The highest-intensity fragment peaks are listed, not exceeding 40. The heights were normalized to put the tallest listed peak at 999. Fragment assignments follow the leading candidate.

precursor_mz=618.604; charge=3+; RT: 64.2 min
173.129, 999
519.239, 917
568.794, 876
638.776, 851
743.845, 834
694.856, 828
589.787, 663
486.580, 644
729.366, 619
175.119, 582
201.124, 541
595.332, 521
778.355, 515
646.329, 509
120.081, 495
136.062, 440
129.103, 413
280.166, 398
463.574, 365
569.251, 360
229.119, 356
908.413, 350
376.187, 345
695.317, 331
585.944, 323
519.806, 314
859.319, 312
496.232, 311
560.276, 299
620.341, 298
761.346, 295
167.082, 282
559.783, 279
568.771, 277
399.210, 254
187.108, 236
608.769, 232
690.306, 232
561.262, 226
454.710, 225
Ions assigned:
175.119  y1 +R
399.210  y3 +SH
595.332  y5 +PV
638.776  y11^2
695.317  y12^2 +L
743.845  y13^2 +P
496.232  y13^3
201.124  b2 +SL
589.787  y11-98^2
646.329  y12-98^2
694.856  y13-98^2
778.355  y14-98^2
173.129  a2
585.944  precursor-98^3
187.108  internal VS
Matches: {"SLS(ph)PLGGRDES(ph)PVSHR": "confident"}
PTMs: phosphorylation on S3 and phosphorylation on S11; Formula: C70H118N24O31P2; Cleavages seen: 7 of 15; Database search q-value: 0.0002; From protein: Cyclin-dependent kinase 13 (Cdk13, Q69ZA1); Species: Mus musculus; Residues the ladder does not order: S1-L2, G6-S11, P12-V13, S14-H15

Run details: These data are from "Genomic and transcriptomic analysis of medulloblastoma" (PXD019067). Source species: Mus musculus. Conditions of this sample: material: cerebellar neural progenitor cells (primary culture); extract: phosphopeptides. enzyme=trypsin. The mass spectrometer was LTQ Orbitrap Elite.